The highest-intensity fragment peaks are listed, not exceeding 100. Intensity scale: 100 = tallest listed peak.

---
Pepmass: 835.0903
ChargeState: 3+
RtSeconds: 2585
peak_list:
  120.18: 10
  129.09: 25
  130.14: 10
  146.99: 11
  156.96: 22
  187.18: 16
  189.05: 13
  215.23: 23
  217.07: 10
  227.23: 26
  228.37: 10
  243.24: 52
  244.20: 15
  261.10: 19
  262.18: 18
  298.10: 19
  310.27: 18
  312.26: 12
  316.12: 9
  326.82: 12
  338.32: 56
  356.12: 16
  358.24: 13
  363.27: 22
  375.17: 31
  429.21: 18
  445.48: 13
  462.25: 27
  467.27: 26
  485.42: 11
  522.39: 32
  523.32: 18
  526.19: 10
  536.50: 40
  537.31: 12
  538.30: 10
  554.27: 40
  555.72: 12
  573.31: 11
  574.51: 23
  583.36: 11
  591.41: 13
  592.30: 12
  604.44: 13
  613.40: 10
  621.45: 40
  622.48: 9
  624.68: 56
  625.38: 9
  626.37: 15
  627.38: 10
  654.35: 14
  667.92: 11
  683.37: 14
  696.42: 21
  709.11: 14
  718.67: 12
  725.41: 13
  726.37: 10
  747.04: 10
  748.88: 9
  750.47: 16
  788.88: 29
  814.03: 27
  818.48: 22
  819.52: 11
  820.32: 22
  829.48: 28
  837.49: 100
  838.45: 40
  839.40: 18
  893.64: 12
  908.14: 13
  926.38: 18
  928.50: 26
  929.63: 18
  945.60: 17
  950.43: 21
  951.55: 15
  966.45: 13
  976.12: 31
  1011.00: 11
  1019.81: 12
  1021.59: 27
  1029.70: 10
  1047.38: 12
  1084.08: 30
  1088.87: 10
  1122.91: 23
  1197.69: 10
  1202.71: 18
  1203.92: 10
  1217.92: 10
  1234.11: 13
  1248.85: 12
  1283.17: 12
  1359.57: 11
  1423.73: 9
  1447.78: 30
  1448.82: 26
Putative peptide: (-17.03)-QLLESFQVKPCPEAISEVFNNK [firm]
Chemical formula: C113H175N27O35S | Share of listed intensity explained: 40% | Backbone bonds with an ion: 15 of 21 | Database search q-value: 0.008 | Protein: CD9 antigen (Cd9, P40240) | Location: 169-190 | Organism: Mus musculus | Observed mass: 2502.249 Da | Order not fixed by the main ion series: Q1-L3, F6-Q7, P10-C11, P12-E13, N21-K22
What each peak is:
120.18 → imm F
243.24 → y2-H2O
261.10 → y2
310.27 → a3
338.32 → b3
358.24 → y3-NH3
375.17 → y3
467.27 → b4
522.39 → y4
554.27 → b5
621.45 → y5
622.48 → y5 isotope
624.68 → y11 2+
683.37 → b6-H2O
750.47 → y6
829.48 → b7
837.49 → y7
838.45 → y7 isotope
928.50 → b8
929.63 → b8 isotope
950.43 → y8
951.55 → y8 isotope
1021.59 → y9
1447.78 → y13
1448.82 → y13 isotope

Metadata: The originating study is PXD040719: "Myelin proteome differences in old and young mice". Source species: Mus musculus. Sample conditions: strain: C57BL/6J; material: sciatic nerve myelin fraction (pooled nerves); extract: myelin isolated by sucrose gradient ultracentrifugation. Enzymatic digestion was performed using trypsin. The measurements used Orbitrap Fusion Lumos as the mass spectrometer and HCD for fragmentation. Low-resolution MS/MS; allow 0.5 m/z on fragment masses.